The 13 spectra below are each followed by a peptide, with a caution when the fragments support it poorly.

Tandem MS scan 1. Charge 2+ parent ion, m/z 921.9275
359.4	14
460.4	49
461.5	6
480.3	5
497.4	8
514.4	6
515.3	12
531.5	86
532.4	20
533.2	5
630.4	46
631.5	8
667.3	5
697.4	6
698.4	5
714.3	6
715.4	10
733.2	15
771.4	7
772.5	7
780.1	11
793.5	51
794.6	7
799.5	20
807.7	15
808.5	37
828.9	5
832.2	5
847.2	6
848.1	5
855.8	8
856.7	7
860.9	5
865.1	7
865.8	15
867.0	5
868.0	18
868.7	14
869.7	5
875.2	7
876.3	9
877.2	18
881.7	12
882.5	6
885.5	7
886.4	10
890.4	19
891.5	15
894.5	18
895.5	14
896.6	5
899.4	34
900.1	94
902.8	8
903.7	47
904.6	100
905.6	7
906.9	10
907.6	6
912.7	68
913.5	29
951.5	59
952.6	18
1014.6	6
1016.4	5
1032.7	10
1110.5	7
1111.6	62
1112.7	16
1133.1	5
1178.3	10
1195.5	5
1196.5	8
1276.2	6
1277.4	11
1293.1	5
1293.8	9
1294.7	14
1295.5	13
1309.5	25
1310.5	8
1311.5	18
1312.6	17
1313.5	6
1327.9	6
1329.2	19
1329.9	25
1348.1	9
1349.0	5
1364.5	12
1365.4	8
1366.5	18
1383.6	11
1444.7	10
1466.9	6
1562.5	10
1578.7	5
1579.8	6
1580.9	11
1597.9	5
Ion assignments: 359.4 y3+ | 460.4 y4+ | 461.5 y4+ isotope | 497.4 b5-NH3+ | 531.5 y5+ | 532.4 y5+ isotope | 630.4 y6+ | 631.5 y6+ isotope | 714.3 b6-H2O+ | 715.4 b6-NH3+ | 780.1 y13++ | 793.5 y7+ | 794.6 y7+ isotope | 808.5 y14++ | 875.2 b7-NH3+ | 894.5 y8+ | 912.7 precursor-H2O++ | 951.5 y9+ | 952.6 y9+ isotope | 1111.6 y10+ | 1112.7 y10+ isotope | 1195.5 b10-H2O+ | 1196.5 b10-NH3+ | 1366.5 b12-NH3+ | 1383.6 b12+ | 1444.7 y12+ | 1579.8 b14-H2O+
Best match: LNGNDW[Dioxidation]C[Carbamidomethyl]GTYVATIAR
Conf.: 90%
Intensity explained: 41%; Bonds covered: 11 of 15; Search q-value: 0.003

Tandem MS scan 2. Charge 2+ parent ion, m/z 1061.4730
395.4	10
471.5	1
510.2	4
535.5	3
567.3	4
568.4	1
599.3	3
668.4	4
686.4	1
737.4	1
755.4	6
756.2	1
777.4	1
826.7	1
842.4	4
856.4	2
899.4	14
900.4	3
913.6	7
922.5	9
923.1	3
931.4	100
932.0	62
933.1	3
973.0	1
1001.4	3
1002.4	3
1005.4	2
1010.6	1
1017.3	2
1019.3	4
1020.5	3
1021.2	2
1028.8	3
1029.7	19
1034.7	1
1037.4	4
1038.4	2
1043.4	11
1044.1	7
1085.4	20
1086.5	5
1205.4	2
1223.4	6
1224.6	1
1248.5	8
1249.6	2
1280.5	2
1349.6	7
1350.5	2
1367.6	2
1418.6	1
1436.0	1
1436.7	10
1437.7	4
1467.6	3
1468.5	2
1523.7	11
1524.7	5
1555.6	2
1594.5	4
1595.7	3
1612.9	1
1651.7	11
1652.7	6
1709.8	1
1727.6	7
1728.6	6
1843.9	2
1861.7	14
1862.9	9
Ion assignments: 395.4 y3+ | 567.3 y5+ | 568.4 y5+ isotope | 599.3 b6+ | 842.4 y8+ | 856.4 b9-H2O+ | 899.4 y9+ | 900.4 y9+ isotope | 922.5 y19-H2O++ | 931.4 y19++ | 1037.4 b10+ | 1038.4 b10+ isotope | 1085.4 y11+ | 1086.5 y11+ isotope | 1223.4 b12+ | 1224.6 b12+ isotope | 1248.5 y12+ | 1249.6 y12+ isotope | 1436.7 y14+ or b15-H2O+ | 1523.7 y15+ | 1524.7 y15+ isotope | 1651.7 y17+ | 1652.7 y17+ isotope | 1727.6 b18+ | 1728.6 b18+ isotope | 1843.9 y19-H2O+ | 1861.7 y19+ | 1862.9 y19+ isotope
Best match: IM[Oxidation]PLGASSTYGEGSSTGN[Deamidated]GYR
Conf.: 98%
Intensity explained: 59%; Bonds covered: 9 of 20; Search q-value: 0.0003

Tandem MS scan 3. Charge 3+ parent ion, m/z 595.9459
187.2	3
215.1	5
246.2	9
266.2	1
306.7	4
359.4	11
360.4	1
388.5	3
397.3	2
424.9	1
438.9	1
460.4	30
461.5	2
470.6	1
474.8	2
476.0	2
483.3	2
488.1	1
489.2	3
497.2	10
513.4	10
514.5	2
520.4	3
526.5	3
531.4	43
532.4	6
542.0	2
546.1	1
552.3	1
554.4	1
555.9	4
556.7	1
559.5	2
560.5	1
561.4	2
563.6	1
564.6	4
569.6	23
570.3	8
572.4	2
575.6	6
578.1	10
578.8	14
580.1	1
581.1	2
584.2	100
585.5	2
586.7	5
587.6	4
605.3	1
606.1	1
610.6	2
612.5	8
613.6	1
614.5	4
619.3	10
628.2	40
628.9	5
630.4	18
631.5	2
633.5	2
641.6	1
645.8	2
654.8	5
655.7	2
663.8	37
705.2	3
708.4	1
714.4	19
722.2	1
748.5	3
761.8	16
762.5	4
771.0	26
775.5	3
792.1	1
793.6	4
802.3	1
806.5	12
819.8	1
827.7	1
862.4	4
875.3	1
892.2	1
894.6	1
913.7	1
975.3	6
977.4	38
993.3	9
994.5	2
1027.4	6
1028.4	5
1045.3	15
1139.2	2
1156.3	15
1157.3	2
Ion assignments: 246.2 y2+ | 359.4 y3+ | 360.4 y3+ isotope | 397.3 y7++ | 460.4 y4+ | 461.5 y4+ isotope | 497.2 b9++ | 513.4 y5-H2O+ | 514.5 y5-H2O+ isotope | 531.4 y5+ | 532.4 y5+ isotope | 569.6 b10-H2O++ | 578.8 b10++ | 612.5 y6-H2O+ | 613.6 y6-H2O+ isotope | 619.3 b11-H2O++ | 628.2 b11++ | 630.4 y6+ | 631.5 y6+ isotope | 654.8 b12-H2O++ | 663.8 b12++ | 761.8 b14-H2O++ | 771.0 b14++ or y14-H2O++ | 775.5 y7-H2O+ | 793.6 y7+ | 806.5 b15++ | 975.3 b9-H2O+ | 993.3 b9+ | 1156.3 b10+ | 1157.3 b10+ isotope
Best match: LNGGDW[Dioxidation]C[Carbamidomethyl]GTYVATIAR
Conf.: 65%

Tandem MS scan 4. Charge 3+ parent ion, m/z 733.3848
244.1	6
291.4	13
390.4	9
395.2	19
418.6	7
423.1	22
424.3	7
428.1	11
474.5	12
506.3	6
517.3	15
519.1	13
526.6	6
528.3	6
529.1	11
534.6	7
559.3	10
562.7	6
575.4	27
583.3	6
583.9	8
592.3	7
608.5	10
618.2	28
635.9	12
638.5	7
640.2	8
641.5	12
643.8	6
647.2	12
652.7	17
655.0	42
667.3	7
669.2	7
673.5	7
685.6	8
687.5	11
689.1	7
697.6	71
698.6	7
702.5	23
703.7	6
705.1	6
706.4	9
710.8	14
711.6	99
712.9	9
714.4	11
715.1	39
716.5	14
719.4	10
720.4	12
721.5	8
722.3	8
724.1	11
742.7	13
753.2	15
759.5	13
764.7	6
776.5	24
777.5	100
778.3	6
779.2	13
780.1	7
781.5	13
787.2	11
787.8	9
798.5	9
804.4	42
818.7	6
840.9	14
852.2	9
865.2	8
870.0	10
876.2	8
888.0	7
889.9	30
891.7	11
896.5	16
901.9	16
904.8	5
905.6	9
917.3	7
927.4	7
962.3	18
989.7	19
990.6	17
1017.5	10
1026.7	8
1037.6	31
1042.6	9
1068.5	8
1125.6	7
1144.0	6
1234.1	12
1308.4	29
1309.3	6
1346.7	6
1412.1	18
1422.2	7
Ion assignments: 517.3 b10++ | 528.3 b5+ | 583.3 y10++ | 647.2 y12++ | 655.0 b12++ | 697.6 y13++ | 702.5 b13-H2O++ or y6-H2O+ | 711.6 b13++ | 720.4 y6+ | 759.5 y7-H2O+ | 777.5 y7+ | 778.3 y7+ isotope | 804.4 b7+ | 870.0 b16++ | 896.5 b17-H2O++ | 905.6 b17++ or b8+ | 962.3 b18++ or b9+ | 1017.5 b19-H2O++ | 1026.7 b19++ | 1037.6 y9+
Best match: LAN[Deamidated]DLLYTGAQFLGPYALQ[Deamidated]K
Conf.: 90%
Intensity explained: 38%; Bonds covered: 10 of 19; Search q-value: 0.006

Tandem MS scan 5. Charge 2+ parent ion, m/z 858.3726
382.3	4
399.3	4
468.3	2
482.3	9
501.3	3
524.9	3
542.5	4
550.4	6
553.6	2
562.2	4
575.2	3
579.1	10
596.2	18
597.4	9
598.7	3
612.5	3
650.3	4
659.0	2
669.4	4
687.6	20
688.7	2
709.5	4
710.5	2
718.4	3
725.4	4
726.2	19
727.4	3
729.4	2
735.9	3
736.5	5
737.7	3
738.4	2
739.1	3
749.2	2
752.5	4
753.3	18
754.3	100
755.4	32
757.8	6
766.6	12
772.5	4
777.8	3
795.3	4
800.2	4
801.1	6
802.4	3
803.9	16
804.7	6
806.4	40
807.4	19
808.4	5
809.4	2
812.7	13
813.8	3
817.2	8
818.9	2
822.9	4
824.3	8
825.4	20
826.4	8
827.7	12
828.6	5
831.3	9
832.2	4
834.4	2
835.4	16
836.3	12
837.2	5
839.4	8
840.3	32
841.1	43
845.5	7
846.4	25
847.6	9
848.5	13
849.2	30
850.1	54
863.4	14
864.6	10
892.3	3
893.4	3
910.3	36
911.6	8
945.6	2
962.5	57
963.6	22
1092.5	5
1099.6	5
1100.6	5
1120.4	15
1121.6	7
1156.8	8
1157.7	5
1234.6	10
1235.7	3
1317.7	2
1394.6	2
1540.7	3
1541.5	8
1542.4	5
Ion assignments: 482.3 y3+ | 579.1 y10++ or y4-NH3+ | 596.2 y4+ | 597.4 y4+ isotope | 687.6 y12++ | 709.5 y5+ | 726.2 a8+ | 754.3 b8+ | 755.4 b8+ isotope | 766.6 y14++ | 806.4 y6+ | 807.4 y6+ isotope | 825.4 a9+ | 835.4 b9-H2O+ | 846.4 y7-NH3+ | 849.2 precursor-H2O++ | 863.4 y7+ | 892.3 b10-H2O+ | 910.3 b10+ | 962.5 y8+ | 963.6 y8+ isotope | 1092.5 a12+ | 1099.6 y9+ | 1100.6 y9+ isotope | 1120.4 b12+ | 1121.6 b12+ isotope | 1234.6 b13+ | 1235.7 b13+ isotope | 1394.6 b14+
Best match: N[Ammonia-loss]SGTGC[Carbamidomethyl]GHVGPINC[Carbamidomethyl]FR
Conf.: 70%

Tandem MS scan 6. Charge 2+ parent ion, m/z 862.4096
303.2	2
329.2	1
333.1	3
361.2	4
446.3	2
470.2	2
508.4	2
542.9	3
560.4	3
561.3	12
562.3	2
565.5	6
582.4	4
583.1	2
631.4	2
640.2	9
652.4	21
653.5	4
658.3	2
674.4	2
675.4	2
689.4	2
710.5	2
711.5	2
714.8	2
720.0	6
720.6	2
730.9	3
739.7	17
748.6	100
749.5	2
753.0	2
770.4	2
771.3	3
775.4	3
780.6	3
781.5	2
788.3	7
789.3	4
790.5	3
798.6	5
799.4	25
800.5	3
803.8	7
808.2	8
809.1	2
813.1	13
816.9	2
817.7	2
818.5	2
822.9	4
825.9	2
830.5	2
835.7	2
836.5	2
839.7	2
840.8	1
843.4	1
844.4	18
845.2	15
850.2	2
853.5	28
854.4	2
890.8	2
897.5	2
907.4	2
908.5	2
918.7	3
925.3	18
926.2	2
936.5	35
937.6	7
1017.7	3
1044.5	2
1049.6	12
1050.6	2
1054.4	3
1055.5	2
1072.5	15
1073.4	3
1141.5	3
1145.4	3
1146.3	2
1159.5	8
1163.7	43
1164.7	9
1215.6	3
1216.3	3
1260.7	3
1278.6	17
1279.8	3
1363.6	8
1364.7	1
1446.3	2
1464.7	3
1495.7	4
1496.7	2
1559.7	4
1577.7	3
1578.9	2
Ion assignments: 361.2 y3+ | 508.4 y4+ | 561.3 b5+ | 562.3 b5+ isotope | 565.5 y5+ | 582.4 y10++ | 640.2 y11++ | 652.4 y6+ | 653.5 y6+ isotope | 658.3 b6-NH3+ | 720.0 y12++ | 748.6 y13++ | 770.4 b7-H2O+ | 771.3 b7-NH3+ | 788.3 b7+ | 789.3 b7+ isotope | 799.4 y7+ | 800.5 y7+ isotope | 813.1 y14++ | 853.5 precursor-H2O++ | 907.4 b8-H2O+ | 908.5 b8-H2O+ isotope | 925.3 b8+ | 926.2 b8+ isotope | 936.5 y8+ | 937.6 y8+ isotope | 1044.5 a9+ | 1049.6 y9+ | 1050.6 y9+ isotope | 1054.4 b9-H2O+ | 1072.5 b9+ | 1073.4 b9+ isotope | 1141.5 b10-H2O+ | 1159.5 b10+ | 1163.7 y10+ | 1164.7 y10+ isotope | 1260.7 y11-H2O+ | 1278.6 y11+ | 1279.8 y11+ isotope | 1363.6 b12+ | 1364.7 b12+ isotope | 1464.7 b13+ | 1495.7 y13+ | 1496.7 y13+ isotope | 1559.7 b14-H2O+ | 1577.7 b14+
Best match: VEGC[Carbamidomethyl]N[Deamidated]NIHFSGFTLK
Conf.: 90%
Competing matches: VEGC[Carbamidomethyl]NN[Deamidated]IHFSGFTLK, probability 10%
These differ only in where the modification sits.
Intensity explained: 73%; Bonds covered: 14 of 14; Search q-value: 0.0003

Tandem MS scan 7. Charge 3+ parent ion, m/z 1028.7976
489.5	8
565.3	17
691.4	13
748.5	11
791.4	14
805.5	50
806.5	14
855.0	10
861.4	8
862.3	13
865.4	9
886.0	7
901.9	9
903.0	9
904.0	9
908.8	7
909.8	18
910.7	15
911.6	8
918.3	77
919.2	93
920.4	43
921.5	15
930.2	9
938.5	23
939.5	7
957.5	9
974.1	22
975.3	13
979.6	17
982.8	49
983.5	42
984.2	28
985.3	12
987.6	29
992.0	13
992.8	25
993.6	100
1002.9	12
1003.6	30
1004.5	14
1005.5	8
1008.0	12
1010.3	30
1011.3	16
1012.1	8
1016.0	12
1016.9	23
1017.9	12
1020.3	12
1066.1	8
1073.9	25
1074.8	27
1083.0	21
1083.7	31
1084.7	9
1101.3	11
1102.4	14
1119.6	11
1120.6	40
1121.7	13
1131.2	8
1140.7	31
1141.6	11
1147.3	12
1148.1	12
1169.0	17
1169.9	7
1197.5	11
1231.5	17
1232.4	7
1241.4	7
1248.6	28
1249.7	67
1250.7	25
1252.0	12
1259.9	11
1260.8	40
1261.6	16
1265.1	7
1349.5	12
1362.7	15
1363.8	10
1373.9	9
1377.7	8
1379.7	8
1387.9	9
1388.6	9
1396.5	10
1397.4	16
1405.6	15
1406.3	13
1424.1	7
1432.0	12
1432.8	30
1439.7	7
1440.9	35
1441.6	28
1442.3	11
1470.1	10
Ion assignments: 489.5 y5+ | 565.3 b5+ | 691.4 y7+ | 748.5 y8+ | 791.4 b7+ | 805.5 y9+ | 806.5 y9+ isotope | 862.3 b14++ | 919.2 b15++ | 938.5 b8+ | 939.5 b8+ isotope | 983.5 b16++ | 1083.7 b18++ | 1119.6 y12+ | 1140.7 b19++ | 1169.0 b20++ | 1197.5 b21++ | 1241.4 b22++ | 1248.6 y13+ | 1260.8 y23++ | 1405.6 b25++ | 1440.9 b26++
Best match: AHLNEPEFYM[Dioxidation]QC[Carbamidomethyl]GNIEVTNGGSDTLAGK
Conf.: 85%
Intensity explained: 28%; Bonds covered: 14 of 27; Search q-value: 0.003

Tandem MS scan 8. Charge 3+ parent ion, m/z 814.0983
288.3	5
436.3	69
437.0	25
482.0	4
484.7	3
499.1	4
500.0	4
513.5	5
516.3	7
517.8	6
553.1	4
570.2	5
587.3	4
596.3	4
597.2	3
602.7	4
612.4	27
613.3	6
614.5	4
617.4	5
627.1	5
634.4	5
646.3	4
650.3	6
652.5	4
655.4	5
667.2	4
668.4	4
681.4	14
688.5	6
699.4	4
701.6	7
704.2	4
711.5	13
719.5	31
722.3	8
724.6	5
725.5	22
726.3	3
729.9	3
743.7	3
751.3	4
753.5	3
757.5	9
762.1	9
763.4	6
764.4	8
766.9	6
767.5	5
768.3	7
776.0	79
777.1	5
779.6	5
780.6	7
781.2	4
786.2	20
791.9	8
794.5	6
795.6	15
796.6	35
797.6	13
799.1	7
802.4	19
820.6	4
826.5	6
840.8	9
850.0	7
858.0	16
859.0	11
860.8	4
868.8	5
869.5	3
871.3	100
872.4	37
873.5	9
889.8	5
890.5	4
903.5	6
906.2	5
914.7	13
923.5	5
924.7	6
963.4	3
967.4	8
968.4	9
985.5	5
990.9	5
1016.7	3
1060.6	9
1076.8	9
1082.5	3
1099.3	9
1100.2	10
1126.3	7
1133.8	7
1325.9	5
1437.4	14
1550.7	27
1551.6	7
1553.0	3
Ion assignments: 516.3 y4+ | 612.4 b6+ | 613.3 b6+ isotope | 617.4 y5+ | 688.5 y6+ | 719.5 b15++ | 725.5 b7+ | 726.3 b7+ isotope | 776.0 b16++ | 786.2 y14++ | 794.5 b8-H2O+ | 869.5 b9+ | 890.5 y7+ | 914.7 y17++ | 985.5 y8-H2O+ | 1060.6 y9+ | 1076.8 b21++ | 1100.2 y21++ | 1550.7 b16+ | 1551.6 b16+ isotope
Best match: IQEAGLISGPANTQGIW[Oxidation]ATDLLR
Conf.: 70%

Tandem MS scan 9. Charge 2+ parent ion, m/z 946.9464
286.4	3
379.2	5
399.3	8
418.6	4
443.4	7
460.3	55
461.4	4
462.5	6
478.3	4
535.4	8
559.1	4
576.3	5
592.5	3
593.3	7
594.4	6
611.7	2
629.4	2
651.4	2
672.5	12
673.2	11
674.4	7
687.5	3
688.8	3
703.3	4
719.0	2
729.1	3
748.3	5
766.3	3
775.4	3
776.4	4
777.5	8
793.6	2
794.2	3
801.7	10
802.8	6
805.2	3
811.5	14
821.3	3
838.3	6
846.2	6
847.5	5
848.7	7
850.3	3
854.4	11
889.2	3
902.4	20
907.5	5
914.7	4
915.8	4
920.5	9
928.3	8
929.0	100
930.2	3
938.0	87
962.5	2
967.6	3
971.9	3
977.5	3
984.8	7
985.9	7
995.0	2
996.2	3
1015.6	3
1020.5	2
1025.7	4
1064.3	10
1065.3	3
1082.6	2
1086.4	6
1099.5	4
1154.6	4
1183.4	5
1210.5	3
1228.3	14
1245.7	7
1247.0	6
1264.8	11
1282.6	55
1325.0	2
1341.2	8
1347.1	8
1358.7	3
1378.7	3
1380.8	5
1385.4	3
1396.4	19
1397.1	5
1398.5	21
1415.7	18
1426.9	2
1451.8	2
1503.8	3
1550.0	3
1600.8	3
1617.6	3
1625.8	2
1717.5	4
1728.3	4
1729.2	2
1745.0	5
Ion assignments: 379.2 b4-NH3+ | 460.3 y3-H2O+ | 461.4 y3-H2O+ isotope | 478.3 y3+ | 535.4 y4+ | 811.5 y6+ | 854.4 y14++ | 938.0 precursor-H2O++ | 967.6 b9+ | 1082.6 b10+ | 1245.7 b11+ | 1282.6 y10+ | 1358.7 b12+ | 1378.7 y11-H2O+ | 1415.7 b13+ | 1600.8 b14-NH3+
Best match: QGPLTNPVC[Carbamidomethyl]DYLGW[Oxidation]EK
Conf.: 90%
Intensity explained: 34%; Bonds covered: 7 of 15; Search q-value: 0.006

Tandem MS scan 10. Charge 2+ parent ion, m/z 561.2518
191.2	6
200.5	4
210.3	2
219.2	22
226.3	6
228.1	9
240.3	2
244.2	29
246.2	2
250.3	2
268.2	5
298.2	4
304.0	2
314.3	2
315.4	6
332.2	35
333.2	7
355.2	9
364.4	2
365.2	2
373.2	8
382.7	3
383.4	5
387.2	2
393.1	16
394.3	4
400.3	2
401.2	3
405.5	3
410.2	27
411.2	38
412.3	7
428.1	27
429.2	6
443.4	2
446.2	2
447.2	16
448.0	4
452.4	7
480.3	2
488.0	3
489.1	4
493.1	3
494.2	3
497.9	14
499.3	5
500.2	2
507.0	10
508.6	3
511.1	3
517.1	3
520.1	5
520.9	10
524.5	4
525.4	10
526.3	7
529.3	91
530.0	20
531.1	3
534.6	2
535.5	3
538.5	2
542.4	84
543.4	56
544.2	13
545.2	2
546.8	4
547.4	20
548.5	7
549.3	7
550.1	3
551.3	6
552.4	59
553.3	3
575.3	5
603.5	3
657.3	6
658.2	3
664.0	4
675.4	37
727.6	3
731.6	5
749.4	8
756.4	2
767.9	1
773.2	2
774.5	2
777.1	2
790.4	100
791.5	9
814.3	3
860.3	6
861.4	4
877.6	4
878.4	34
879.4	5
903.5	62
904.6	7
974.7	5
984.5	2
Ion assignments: 191.2 a2+ | 219.2 b2+ | 244.2 y2+ | 332.2 b3+ | 355.2 y3-H2O+ | 373.2 y3+ | 447.2 b4+ | 448.0 b4+ isotope | 547.4 y4+ | 548.5 y4+ isotope | 552.4 precursor-H2O++ | 575.3 b5+ | 657.3 y5-H2O+ | 658.2 y5-H2O+ isotope | 675.4 y5+ | 749.4 b6+ | 790.4 y6+ | 791.5 y6+ isotope | 860.3 b7-H2O+ | 878.4 b7+ | 879.4 b7+ isotope | 903.5 y7+ | 904.6 y7+ isotope
Best match: M[Oxidation]ALDQC[Propionamide]EPK
Conf.: 90%
Intensity explained: 44%; Bonds covered: 6 of 8; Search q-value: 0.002

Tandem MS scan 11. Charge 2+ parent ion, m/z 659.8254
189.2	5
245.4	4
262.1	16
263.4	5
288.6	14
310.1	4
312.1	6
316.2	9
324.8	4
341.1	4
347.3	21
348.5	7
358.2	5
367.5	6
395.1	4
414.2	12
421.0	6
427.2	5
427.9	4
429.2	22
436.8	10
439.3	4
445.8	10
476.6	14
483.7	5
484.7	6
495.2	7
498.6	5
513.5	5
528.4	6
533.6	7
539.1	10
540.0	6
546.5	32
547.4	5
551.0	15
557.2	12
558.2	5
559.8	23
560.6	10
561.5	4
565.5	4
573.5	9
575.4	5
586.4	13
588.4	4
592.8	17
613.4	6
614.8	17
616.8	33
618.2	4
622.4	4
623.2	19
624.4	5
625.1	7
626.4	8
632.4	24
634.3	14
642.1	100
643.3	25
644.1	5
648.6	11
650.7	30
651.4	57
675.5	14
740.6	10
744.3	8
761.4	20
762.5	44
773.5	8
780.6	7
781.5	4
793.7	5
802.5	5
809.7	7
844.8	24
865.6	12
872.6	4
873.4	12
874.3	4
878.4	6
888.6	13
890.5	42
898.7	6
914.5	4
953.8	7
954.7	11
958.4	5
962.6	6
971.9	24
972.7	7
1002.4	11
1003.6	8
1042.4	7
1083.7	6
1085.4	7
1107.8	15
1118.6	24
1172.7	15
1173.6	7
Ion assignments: 316.2 b3+ | 347.3 y3+ | 429.2 b4+ | 445.8 y8++ | 528.4 y5-H2O+ | 546.5 y5+ | 547.4 y5+ isotope | 557.2 b5+ | 558.2 b5+ isotope | 559.8 y10++ | 626.4 b6-H2O+ | 650.7 precursor-H2O++ | 675.5 y6+ | 762.5 y7+ | 773.5 b7+ | 872.6 y8-H2O+ | 873.4 y8-NH3+ | 874.3 y8-NH3+ isotope | 890.5 y8+ | 1118.6 y10+ | 1172.7 b11+ | 1173.6 b11+ isotope
Best match: AEDLQSQ[Deamidated]AQSLK
Conf.: 75%
Competing matches: AEDLQSQAQ[Deamidated]SLK, probability 25%
These differ only in where the modification sits.

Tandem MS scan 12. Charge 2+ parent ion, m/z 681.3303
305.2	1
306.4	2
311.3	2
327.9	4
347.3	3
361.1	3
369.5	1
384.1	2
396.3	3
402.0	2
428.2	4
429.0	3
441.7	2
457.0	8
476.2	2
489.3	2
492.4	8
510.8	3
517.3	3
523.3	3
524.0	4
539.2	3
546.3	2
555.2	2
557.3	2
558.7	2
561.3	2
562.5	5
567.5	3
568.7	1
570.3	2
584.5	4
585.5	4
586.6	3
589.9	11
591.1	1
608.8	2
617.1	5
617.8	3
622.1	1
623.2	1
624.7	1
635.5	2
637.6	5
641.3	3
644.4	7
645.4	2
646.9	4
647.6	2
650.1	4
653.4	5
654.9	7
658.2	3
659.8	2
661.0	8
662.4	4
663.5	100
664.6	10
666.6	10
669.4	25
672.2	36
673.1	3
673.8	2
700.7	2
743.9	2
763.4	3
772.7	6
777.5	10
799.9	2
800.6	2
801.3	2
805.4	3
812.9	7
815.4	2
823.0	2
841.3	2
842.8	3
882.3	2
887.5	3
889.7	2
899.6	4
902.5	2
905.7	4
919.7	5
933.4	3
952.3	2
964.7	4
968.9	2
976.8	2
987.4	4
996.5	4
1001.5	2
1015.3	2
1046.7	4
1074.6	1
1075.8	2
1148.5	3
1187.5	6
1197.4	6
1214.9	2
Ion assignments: none
Best match: unidentified

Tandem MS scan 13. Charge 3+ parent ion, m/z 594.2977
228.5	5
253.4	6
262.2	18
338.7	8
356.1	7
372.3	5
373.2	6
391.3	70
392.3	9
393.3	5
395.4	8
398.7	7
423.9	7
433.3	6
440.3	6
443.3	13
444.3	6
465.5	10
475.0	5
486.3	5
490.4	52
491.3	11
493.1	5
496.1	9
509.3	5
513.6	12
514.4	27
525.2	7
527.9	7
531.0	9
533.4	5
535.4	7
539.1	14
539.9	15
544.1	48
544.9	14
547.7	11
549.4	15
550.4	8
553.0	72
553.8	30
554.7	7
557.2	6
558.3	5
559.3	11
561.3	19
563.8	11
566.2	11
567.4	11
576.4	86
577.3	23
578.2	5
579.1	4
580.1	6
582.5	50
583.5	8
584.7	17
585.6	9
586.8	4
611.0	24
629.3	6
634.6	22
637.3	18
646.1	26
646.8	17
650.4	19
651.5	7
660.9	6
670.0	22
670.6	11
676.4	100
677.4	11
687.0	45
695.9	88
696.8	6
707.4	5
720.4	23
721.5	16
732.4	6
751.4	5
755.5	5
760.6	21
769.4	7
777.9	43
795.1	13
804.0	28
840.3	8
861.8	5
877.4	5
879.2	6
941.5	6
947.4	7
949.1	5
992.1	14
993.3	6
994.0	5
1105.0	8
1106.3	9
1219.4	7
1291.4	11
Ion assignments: 262.2 y2+ | 338.7 y6++ | 373.2 y3-H2O+ | 391.3 y3+ | 392.3 y3+ isotope | 395.4 y7++ | 440.3 b8++ | 443.3 b4+ | 486.3 a5+ | 490.4 y4+ | 491.3 y4+ isotope | 514.4 b5+ | 561.3 y5+ | 567.4 b6-H2O+ | 611.0 b11++ | 634.6 y11++ | 670.0 y12++ | 676.4 y6+ | 677.4 y6+ isotope | 687.0 b13-H2O++ | 695.9 b13++ | 720.4 y13++ | 732.4 b7+ | 751.4 b14-H2O++ | 760.6 b14++ | 777.9 y14++ | 795.1 b15-H2O++ | 804.0 b15++
Best match: [Formyl]-VVDTAAFM[Oxidation]LIDAVESR
Conf.: 75%

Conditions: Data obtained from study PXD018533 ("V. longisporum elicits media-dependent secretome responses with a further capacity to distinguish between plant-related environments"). The sample is from Verticillium longisporum. Sample details: strain: Vl43; material: culture supernatant (exoproteome); medium: simulated xylem medium; time: 4 days in test medium after 4 days pre-culture. Enzymatic digestion was performed using trypsin. Acquired on LTQ Orbitrap Velos with CID. Fragments were measured at unit resolution, so match them within 0.5 m/z.